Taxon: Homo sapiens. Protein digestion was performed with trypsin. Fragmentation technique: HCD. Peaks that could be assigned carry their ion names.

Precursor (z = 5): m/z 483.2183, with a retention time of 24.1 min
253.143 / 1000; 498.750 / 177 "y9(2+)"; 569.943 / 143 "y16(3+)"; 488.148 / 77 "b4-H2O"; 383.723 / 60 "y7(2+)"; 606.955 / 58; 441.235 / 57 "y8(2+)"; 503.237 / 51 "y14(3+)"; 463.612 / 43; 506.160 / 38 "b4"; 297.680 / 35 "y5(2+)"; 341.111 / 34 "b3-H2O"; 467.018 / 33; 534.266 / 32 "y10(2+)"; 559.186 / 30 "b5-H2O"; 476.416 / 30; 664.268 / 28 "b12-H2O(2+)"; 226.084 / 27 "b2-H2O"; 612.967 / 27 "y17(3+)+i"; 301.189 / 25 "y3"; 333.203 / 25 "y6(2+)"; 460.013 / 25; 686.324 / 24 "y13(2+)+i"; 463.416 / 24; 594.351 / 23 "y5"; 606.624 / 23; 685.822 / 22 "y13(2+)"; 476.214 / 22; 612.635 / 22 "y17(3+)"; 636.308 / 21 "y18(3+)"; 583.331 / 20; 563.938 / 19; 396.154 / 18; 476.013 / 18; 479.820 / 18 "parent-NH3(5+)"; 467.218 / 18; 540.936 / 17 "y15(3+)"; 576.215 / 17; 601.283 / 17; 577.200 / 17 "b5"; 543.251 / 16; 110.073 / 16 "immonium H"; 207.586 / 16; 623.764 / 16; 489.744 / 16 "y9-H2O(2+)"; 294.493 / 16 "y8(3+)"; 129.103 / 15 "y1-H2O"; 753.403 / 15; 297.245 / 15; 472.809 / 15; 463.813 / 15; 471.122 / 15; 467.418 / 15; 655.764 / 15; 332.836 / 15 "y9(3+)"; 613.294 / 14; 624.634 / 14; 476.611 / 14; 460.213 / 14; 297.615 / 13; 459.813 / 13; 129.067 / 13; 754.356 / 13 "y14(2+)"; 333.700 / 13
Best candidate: ENDM[Oxidation]AQSLHSDTADDTAHRPGK [near certain, 99%]
Molecular formula: C95H150N32O40S | Theoretical neutral mass: 2411.0408 Da | From protein: NUAK family SNF1-like kinase 2 (NUAK2, Q9H093) | Protein's organism: Homo sapiens | Measured neutral mass: 2411.055 Da | Order not fixed by the main ion series: E1-M4, S10-T12, H18-R19, P20-K22